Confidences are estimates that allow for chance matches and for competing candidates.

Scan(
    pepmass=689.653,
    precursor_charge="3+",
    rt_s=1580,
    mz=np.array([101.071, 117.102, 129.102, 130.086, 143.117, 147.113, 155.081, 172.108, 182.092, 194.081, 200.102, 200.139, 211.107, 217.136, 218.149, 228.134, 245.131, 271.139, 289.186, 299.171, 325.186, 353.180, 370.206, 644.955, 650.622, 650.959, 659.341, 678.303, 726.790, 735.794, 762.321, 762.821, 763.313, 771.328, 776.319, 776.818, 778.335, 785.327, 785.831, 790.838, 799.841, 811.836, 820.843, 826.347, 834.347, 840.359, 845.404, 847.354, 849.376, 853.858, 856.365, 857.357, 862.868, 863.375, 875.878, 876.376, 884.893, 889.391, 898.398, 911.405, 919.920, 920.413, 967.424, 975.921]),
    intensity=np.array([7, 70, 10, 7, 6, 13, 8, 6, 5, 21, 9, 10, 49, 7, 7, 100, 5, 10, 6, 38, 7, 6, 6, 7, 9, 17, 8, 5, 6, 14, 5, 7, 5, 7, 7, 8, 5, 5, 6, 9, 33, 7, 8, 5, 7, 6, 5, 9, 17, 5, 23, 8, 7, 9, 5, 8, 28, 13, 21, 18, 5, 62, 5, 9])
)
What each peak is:
101.071  imm Q
129.102  y1-H2O
130.086  y1-NH3
147.113  y1
155.081  int GP
172.108  int QA-CO
200.102  int QA
200.139  a2
211.107  b2-NH3
218.149  y2
228.134  b2
271.139  int QAA
289.186  y3
299.171  b3
325.186  int AVGP
353.180  b4-NH3
370.206  b4
659.341  y7
762.321  y15-H2O^2
762.821  y15-NH3^2
771.328  y15^2
790.838  y16-H2O^2
799.841  y16^2
845.404  y9
849.376  y17^2
876.376  y18-NH3^2
884.893  y18^2
911.405  y19-H2O^2
920.413  y19^2
975.921  y20-NH3^2
Candidates:
1. VQAAVGPMTESLGEGQGQAAK plus a calcium ion in place of two protons (+37.947 Da), site not determined 90%
Organism: Salmo salar
Precursor neutral mass: 2065.937 Da

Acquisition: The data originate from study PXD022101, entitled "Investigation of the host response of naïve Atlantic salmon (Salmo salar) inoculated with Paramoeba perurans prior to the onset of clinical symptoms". Organism: Salmo salar. Recorded for this sample: material: blood serum. Digested with trypsin. Spectra from Q Exactive, fragmentation method HCD.